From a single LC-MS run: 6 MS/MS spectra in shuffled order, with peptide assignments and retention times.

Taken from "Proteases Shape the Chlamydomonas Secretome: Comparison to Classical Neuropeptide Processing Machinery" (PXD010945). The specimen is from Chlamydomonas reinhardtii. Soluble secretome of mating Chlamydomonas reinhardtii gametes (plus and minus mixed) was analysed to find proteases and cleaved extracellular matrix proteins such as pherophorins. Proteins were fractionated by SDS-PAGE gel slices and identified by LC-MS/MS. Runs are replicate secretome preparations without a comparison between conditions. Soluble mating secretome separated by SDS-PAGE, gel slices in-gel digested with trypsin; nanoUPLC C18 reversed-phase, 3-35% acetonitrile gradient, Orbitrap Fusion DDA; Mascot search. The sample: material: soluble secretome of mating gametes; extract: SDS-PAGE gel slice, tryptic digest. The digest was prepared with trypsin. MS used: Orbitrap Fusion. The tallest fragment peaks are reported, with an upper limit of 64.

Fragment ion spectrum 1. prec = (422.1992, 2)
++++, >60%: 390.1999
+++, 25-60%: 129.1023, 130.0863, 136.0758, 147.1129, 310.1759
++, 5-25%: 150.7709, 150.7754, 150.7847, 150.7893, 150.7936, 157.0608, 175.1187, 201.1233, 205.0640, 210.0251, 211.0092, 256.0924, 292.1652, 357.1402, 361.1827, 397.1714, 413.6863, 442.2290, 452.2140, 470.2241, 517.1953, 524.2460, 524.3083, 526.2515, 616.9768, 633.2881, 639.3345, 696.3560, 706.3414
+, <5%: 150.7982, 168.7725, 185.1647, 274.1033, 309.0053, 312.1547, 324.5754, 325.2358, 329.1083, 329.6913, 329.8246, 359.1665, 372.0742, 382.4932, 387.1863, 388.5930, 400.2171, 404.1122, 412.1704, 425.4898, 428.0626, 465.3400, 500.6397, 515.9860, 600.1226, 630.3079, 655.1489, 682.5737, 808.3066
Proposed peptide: M[+15.9949]GDTLYK - 99%
Fragment annotation:
- 390.1999: precursor-64^2+
- 147.1129: y1
- 310.1759: y2
- 136.0758: imm(Y)
- 130.0863: y1-17
- 129.1023: y1-18
- 413.6863: precursor-17^2+
- 696.3560: y6
- 470.2241: b5-64
- 524.3083: y4
- 357.1402: b4-64
- 639.3345: y5
- 256.0924: b3-64
- 633.2881: b6-64
- 292.1652: y2-18
- 205.0640: b2
- 387.1863: internal GDTL
- 274.1033: internal GDT
Retention time: 27.1 min

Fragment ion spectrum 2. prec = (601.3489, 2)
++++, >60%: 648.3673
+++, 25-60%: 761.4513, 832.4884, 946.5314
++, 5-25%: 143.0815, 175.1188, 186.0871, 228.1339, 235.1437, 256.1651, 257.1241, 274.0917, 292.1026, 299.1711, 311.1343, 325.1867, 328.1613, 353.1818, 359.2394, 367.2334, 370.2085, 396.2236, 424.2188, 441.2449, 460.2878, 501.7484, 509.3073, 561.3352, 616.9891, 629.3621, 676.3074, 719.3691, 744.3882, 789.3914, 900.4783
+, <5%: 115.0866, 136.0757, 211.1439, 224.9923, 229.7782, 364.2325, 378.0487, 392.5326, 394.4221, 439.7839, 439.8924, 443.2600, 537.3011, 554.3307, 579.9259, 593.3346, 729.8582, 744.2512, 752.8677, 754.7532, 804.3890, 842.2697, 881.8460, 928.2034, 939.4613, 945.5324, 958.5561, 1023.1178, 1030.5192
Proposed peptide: AALNAISTTLAR - 99%
Fragment annotation:
- 648.3673: y6
- 761.4513: y7
- 946.5314: y9
- 832.4884: y8
- 441.2449: b5
- 561.3352: y5
- 299.1711: internal ALN
- 424.2188: b5-17
- 228.1339: internal LN
- 370.2085: b4
- 175.1188: y1
- 460.2878: y4
- 186.0871: internal NA
- 256.1651: b3
- 143.0815: b2
- 353.1818: b4-17
- 359.2394: y3
- 537.3011: b6-17
- 554.3307: b6
- 443.2600: y4-17
- 115.0866: a2
Retention time: 74.2 min

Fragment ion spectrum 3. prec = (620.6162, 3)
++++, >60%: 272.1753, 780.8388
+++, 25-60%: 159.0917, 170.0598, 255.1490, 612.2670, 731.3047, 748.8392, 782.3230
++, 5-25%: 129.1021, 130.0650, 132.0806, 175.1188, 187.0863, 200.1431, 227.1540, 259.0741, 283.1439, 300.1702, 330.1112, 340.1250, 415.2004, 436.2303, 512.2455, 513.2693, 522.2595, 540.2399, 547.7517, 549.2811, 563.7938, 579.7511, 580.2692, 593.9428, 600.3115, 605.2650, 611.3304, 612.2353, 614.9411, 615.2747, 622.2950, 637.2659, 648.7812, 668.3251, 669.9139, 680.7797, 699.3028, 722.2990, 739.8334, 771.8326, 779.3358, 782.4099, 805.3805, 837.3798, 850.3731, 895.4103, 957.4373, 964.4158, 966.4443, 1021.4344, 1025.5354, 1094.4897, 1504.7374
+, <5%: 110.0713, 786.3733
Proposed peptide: WIVTSDHGNADDM[+15.9949]VQR - 99%
Fragment annotation:
- 272.1753: a2
- 780.8388: y14^2+
- 731.3047: y13^2+
- 159.0917: imm(W)
- 748.8392: y14-64^2+
- 300.1702: b2
- 837.3798: y15^2+
- 699.3028: y13-64^2+
- 957.4373: y9-64
- 1021.4344: y9
- 680.7797: y12^2+
- 771.8326: y14-18^2+
- 614.9411: precursor-17^3+
- 549.2811: y4
- 175.1188: y1
- 964.4158: y8
- 805.3805: y15-64^2+
- 579.7511: y10^2+
- 722.2990: y13-18^2+
- 850.3731: y7
- 779.3358: y6
- 547.7517: y10-64^2+
- 648.7812: y12-64^2+
- 1094.4897: y10-64
- 600.3115: y5-64
- 637.2659: y11^2+
- 605.2650: y11-64^2+
- 340.1250: internal SDH
- 786.3733: y7-64
- 110.0713: imm(H)
Retention time: 52.0 min

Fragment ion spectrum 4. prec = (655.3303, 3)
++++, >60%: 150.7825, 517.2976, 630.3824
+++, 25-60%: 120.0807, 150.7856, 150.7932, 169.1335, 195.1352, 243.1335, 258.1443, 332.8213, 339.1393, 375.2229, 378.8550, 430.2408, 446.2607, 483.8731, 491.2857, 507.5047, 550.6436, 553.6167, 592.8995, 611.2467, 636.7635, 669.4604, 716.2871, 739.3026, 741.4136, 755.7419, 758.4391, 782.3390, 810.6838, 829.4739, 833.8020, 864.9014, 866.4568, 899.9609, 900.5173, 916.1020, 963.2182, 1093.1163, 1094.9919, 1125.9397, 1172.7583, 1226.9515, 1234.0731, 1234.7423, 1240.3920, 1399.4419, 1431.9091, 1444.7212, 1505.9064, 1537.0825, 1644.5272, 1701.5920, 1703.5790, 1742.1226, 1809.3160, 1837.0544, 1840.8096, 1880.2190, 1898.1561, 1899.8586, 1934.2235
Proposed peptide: FDFSNAGPVEAAQLAAVEK - 99%
Fragment annotation:
- 517.2976: y5
- 630.3824: y6
- 120.0807: imm(F)
- 758.4391: y7
- 739.3026: b7
- 900.5173: y9
- 611.2467: b5
- 375.2229: y3
- 258.1443: y2-18
- 899.9609: y18-18^2+
- 829.4739: y8
- 446.2607: y4
- 741.4136: y7-17
Retention time: 101.9 min

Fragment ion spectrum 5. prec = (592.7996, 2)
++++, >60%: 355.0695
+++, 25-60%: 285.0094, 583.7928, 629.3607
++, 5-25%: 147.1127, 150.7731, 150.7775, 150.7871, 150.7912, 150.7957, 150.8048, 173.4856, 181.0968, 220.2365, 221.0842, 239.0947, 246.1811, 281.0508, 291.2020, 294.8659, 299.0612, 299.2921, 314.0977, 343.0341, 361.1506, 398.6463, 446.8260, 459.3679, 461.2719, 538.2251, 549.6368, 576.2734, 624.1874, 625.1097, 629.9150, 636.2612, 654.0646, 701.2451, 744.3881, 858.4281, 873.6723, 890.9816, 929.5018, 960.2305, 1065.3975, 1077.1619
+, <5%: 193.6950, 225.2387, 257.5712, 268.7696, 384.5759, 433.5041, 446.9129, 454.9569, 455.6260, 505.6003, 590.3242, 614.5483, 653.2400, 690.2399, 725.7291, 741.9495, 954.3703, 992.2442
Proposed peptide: QPTNDPASQVK - 99%
Fragment annotation:
- 583.7928: precursor-18^2+
- 629.3607: y6
- 538.2251: b5-18
- 147.1127: y1
- 744.3881: y7
- 461.2719: y4
- 246.1811: y2
- 636.2612: b6-17
- 858.4281: y8
Retention time: 24.0 min

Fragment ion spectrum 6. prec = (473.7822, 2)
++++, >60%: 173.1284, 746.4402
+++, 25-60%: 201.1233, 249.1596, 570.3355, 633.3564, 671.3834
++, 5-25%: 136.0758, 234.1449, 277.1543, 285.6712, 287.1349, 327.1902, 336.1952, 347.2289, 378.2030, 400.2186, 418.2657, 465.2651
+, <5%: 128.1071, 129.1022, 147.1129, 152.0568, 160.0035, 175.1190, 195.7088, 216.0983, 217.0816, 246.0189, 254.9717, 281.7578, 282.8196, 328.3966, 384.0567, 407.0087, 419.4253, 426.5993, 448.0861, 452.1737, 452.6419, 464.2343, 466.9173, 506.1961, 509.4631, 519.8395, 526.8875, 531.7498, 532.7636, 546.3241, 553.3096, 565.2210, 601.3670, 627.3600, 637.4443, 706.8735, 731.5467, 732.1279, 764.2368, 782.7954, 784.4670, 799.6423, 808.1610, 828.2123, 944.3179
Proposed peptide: TVISQALSK - 99%
Fragment annotation:
- 173.1284: a2
- 746.4402: y7
- 633.3564: y6
- 201.1233: b2
- 400.2186: internal ISQA
- 287.1349: internal SQA
- 234.1449: y2
- 347.2289: y3
- 465.2651: precursor-17^2+
- 418.2657: y4
- 546.3241: y5
- 129.1022: y1-18
- 216.0983: internal SQ
- 147.1129: y1
Retention time: 56.7 min